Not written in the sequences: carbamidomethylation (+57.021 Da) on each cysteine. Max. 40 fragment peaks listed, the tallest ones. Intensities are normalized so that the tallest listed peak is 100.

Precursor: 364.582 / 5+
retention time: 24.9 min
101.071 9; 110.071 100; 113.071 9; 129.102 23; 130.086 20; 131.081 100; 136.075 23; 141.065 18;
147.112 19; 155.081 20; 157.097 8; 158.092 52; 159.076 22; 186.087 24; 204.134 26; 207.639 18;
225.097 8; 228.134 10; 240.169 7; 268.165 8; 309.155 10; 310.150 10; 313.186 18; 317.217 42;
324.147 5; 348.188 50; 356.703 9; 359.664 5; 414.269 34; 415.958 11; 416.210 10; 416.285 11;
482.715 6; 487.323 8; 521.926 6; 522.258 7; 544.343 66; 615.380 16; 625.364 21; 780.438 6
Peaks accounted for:
ion	m/z
immonium Q	101.071
immonium H	110.071
y1-H2O	129.102
y1-NH3	130.086
a2	131.081
immonium Y	136.075
b2-H2O	141.065
y1	147.112
int. PG	155.081
b2	159.076
y4++	207.639
int. HS	225.097
a3	228.134
int. PGI	268.165
y3	317.217
y4	414.269
y14+++	521.926
y14+++ iso1	522.258
y7	780.438
Candidates:
1. SAPSTHSHAYTQHPGIK, probability 90%
Share of listed intensity explained: 56%
Protein match: Zinc finger protein 532 (ZNF532, Q9HCE3)
Residues the ladder does not order: S1-A2, S4-Y10, T11-H13, G15-I16

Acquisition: Sampled organism(s): Homo sapiens. Sample details: material: cultured cells; method: SILAC triplex (light, medium, heavy), Q Exactive HCD DDA; mixed cell types: embryonic stem cells, embryonic stem cell-derived MSC, bone marrow-derived MSC; extract: chromatin-bound protein fraction; fraction: 12. The enzyme used for digestion was trypsin. For these spectra the fragmentation method was HCD.